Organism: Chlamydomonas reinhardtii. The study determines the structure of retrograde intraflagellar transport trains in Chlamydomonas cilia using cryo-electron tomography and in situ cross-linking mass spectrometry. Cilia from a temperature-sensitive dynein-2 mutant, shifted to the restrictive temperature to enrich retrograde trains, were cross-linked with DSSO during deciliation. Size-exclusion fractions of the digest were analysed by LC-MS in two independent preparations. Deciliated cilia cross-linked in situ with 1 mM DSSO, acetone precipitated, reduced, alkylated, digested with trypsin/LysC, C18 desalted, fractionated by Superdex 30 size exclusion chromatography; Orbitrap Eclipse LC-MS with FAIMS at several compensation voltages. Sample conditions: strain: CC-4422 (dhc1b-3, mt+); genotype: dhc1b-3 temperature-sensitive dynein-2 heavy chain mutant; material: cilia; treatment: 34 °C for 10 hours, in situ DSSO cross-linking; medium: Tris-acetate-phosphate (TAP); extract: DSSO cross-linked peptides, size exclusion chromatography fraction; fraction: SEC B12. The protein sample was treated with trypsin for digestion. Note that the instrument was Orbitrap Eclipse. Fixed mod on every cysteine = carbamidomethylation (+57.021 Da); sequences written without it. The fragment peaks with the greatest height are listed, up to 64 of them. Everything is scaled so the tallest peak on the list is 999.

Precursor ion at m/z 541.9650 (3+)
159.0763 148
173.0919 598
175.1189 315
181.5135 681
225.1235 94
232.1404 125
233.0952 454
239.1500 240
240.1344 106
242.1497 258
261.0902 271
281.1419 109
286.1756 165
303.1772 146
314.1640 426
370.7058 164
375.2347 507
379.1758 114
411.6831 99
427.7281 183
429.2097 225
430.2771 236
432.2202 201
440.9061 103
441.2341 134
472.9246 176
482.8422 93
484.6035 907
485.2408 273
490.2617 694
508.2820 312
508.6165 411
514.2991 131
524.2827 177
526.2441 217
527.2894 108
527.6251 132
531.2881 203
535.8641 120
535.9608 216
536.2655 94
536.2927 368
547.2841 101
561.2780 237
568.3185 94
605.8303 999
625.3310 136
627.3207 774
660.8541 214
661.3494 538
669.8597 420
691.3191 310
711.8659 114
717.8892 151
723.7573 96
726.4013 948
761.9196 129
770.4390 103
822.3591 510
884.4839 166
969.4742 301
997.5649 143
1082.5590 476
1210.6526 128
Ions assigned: 175.1189: y1 +R, 375.2347: y3 +SL, 490.2617: y4 +D, 627.3207: y5 +H, 314.1640: y5^2, 370.7058: y6^2 +L, 427.7281: y7^2 +N, 969.4742: y8 +D, 485.2408: y8^2, 1082.5590: y9 +L, 1210.6526: y10 +K, 605.8303: y10^2, 669.8597: y11^2 +Q, 726.4013: y12^2 +L, 484.6035: y12^3, 761.9196: y13^2 +A, 508.2820: y13^3, 173.0919: b2 +TA, 286.1756: b3 +L, 770.4390: b7, 884.4839: b8 +N, 997.5649: b9 +L, 625.3310: b11^2 +HD, 660.8541: y11-H2O^2, 661.3494: y11-NH3^2, 717.8892: y12-NH3^2, 535.9608: prec-H2O^3, 536.2927: prec-NH3^3, 242.1497: internal LQ, 508.6165: y13^3 M+1
Match: TALQKLDNLHDSLR, very high
Modified residues: none
Formula: C69H118N22O23
Explained intensity: 64%
Backbone bonds with an ion: 12 of 13
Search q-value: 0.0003
Precursor neutral mass: 1622.873 Da
Order not fixed by the main ion series: S12-L13